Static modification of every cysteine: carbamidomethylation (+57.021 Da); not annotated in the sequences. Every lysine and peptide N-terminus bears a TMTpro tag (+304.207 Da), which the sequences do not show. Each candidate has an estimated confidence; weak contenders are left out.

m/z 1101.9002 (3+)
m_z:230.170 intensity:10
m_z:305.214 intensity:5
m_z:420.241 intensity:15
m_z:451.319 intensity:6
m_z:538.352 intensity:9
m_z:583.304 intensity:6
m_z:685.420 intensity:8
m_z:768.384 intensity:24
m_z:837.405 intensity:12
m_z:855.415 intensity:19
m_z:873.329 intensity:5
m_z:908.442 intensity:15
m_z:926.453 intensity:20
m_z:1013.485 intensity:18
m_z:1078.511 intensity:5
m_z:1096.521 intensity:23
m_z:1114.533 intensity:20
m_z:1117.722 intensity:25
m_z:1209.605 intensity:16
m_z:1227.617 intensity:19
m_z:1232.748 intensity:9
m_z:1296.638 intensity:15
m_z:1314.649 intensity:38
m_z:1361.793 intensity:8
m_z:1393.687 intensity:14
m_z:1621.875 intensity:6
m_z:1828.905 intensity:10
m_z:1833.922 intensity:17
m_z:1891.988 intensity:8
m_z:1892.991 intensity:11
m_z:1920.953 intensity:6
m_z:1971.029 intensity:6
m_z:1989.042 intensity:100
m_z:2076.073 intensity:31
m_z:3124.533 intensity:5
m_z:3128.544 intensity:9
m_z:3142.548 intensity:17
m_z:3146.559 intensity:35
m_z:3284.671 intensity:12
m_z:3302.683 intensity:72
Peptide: DYNASASTISPPSSMEEDKFSK
Certainty: 99%
Next best: none close
Mods: only the fixed ones | Formula: C125[13C]21H230N28[15N]6O49S | Error: -0.3 ppm | From protein: Microtubule-associated protein 1B (Map1b, P15205) | Protein positions: 1192-1213 | Organism: Rattus norvegicus | Precursor neutral mass: 3302.679 Da | Stretches of unproven order: N3-A4, P12-S14, M15-E16
Peak annotations:
- b10, 1314.649
- y4, 1117.722
- b4, 768.384
- b8-H2O, 1096.521
- b8, 1114.533
- b6, 926.453
- b5, 855.415
- b9, 1227.617
- b7, 1013.485
- b9-H2O, 1209.605
- b10-H2O, 1296.638
- b6-H2O, 908.442
- b1, 420.241
- b11-H2O, 1393.687
- b5-H2O, 837.405
- y11, 1892.991
- y5, 1232.748
- y2, 538.352
- y6, 1361.793
- y3, 685.420
- y1, 451.319
- b2, 583.304
- y8, 1621.875
- intact tag, 305.214

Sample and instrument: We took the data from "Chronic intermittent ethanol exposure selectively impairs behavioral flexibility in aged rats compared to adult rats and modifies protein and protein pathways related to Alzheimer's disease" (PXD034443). Sample origin: Rattus norvegicus. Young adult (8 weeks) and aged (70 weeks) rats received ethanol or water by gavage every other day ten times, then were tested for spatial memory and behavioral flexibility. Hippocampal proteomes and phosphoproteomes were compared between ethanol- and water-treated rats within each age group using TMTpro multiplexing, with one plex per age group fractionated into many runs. Experimental condition: material: hippocampus; time: young adult (8 weeks old at start); tmt mix: ethanol gavage and water gavage rats; fraction: 23. Enzyme used for proteolysis: trypsin. Acquired on Q Exactive HF.